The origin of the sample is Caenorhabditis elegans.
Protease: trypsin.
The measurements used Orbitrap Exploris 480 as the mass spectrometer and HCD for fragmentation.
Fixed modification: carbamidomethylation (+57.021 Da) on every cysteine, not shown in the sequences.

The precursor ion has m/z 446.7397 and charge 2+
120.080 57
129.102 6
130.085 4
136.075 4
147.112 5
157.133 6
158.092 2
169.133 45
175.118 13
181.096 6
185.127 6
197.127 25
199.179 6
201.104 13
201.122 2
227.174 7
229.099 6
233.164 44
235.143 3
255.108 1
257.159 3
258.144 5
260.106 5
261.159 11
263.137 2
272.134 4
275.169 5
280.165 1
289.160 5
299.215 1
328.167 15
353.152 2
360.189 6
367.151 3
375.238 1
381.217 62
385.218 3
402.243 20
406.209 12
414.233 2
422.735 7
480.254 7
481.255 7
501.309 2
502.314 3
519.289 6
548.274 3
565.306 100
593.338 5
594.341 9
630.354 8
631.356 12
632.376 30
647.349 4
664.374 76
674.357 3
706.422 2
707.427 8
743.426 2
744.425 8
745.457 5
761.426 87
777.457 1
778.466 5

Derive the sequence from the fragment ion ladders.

Precursor m/z 446.7397, charge 2+, neutral mass 891.465 Da.

y ions read from the C-terminal end; the starting point is water plus a proton (19.018):
y1 175.118: +156.100 = R
y2 289.160: +114.042 = N
y3 402.243: +113.083 = L/I
y4 565.306: +163.063 = Y
y5 664.374: +99.068 = V
y6 761.426: +97.052 = P
What is left from the last y ion to MH+: 131.05 = M

b series from the N-terminal end, starting value H+ (1.007):
b2 229.099: +228.092 = tentatively D + L/I, or E + V, or M + P, or N + N, order unknown
b3 328.167: +99.068 = V

The match is MPVYLNR (calculated mass 891.464 Da). The masses do not tell L from I, so that choice is not read from the ladders.

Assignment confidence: firm, 99%
Fragment matches: 565.31 y4, 761.43 y6, 664.37 y5, 381.22 y6++, 169.13 PV-CO internal, 197.13 PV internal, 402.24 y3, 328.17 b3, 201.10 a2, 175.12 y1, 229.10 b2, 360.19 PVY internal, 289.16 y2, 272.13 y2-NH3, 136.08 imm(Y), 647.35 y5-NH3, 548.27 y4-NH3, 385.22 y3-NH3, 235.14 VY-CO internal, 263.14 VY internal, 158.09 y1-NH3